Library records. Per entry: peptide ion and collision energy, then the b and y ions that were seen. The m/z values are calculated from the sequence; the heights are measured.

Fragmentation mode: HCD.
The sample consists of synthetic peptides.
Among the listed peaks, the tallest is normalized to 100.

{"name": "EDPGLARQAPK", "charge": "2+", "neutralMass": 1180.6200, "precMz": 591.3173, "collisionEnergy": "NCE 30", "peaks": [[469.283, 100, "y9^2+"], [244.166, 8, "y2"], [937.558, 4, "y9"], [526.796, 3, "y10^2+"], [670.399, 3, "y6"], [840.505, 3, "y8"], [245.077, 2, "b2"]]}

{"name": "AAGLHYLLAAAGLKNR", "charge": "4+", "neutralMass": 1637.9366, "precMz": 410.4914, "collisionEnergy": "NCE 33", "peaks": [[587.362, 100, "y5"], [658.399, 79, "y6"], [729.437, 58, "y7"], [417.257, 57, "y3"], [800.474, 55, "y8"], [329.703, 46, "y6^2+"], [442.926, 40, "y12^3+"], [143.081, 35, "b2"], [294.185, 31, "y5^2+"], [400.741, 28, "y8^2+"], [365.222, 25, "y7^2+"], [289.162, 24, "y2"], [913.558, 24, "y9"], [839.477, 23, "b8"], [595.356, 19, "y11^2+"], [457.283, 18, "y9^2+"], [175.119, 17, "y1"], [513.825, 16, "y10^2+"], [530.341, 13, "y4"], [726.393, 12, "b7"], [265.674, 11, "y4^2+"], [910.515, 11, "b9"], [420.242, 9, "b8^2+"], [499.628, 9, "y14^3+"], [200.103, 8, "b3"], [523.307, 8, "y15^3+"], [1026.642, 8, "y10"], [480.621, 7, "y13^3+"], [663.886, 7, "y12^2+"]]}

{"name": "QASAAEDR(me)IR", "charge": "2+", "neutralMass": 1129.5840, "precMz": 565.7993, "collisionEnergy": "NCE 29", "peaks": [[458.320, 100, "y3"], [175.119, 55, "y1"], [466.251, 40, "y8^2+"], [673.279, 38, "b7"], [956.480, 34, "b9"], [200.103, 32, "b2"], [501.770, 30, "y9^2+"], [931.496, 18, "y8"], [573.347, 15, "y4"], [287.135, 11, "b3"], [422.735, 10, "y7^2+"], [288.203, 9, "y2"], [773.426, 9, "y6"]]}

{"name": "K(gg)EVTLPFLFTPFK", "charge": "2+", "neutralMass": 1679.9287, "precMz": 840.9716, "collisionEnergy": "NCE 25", "peaks": [[996.555, 100, "y8"], [685.388, 84, "b5"], [471.256, 71, "b3"], [372.188, 52, "b2"], [1210.687, 49, "y10"], [1309.755, 47, "y11"], [391.234, 41, "y3"], [492.282, 23, "y4"], [572.304, 19, "b4"], [1109.639, 18, "y9"], [639.350, 11, "y5"], [1290.709, 11, "b10"], [1189.662, 8, "b9"], [1438.798, 6, "y12"], [752.434, 5, "y6"], [1042.593, 5, "b8"], [147.113, 4, "y1"], [929.509, 3, "b7"], [294.181, 2, "y2"], [782.441, 2, "b6"], [899.503, 2, "y7"]]}

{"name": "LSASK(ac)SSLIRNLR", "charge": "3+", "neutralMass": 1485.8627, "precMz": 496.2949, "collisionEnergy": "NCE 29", "peaks": [[687.397, 100, "y12^2+"], [643.881, 75, "y11^2+"], [608.362, 35, "y10^2+"], [479.793, 11, "y8^2+"], [564.846, 10, "y9^2+"], [201.123, 9, "b2"], [175.119, 2, "y1"]]}

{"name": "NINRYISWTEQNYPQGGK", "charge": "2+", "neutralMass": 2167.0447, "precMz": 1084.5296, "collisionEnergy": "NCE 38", "peaks": [[486.267, 100, "y5"], [261.156, 62, "y3"], [774.426, 22, "b6"], [1277.627, 16, "b10"], [498.278, 15, "b4"], [861.458, 15, "b7"], [1047.537, 14, "b8"], [649.330, 13, "y6"], [1519.729, 13, "b12"], [389.214, 12, "y4"], [661.342, 11, "b5"], [147.113, 5, "y1"], [204.134, 4, "y2"], [763.373, 4, "y7"], [228.134, 3, "b2"], [1405.686, 3, "b11"]]}

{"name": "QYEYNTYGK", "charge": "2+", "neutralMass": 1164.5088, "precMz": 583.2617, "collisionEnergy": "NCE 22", "peaks": [[582.288, 100, "y5"], [745.352, 89, "y6"], [204.134, 66, "y2"], [874.394, 64, "y7"], [468.245, 53, "y4"], [367.198, 42, "y3"], [292.129, 29, "b2"], [437.701, 16, "y7^2+"], [147.113, 10, "y1"], [1037.457, 10, "y8"], [421.172, 9, "b3"], [519.232, 6, "y8^2+"], [373.179, 5, "y6^2+"], [584.235, 2, "b4"]]}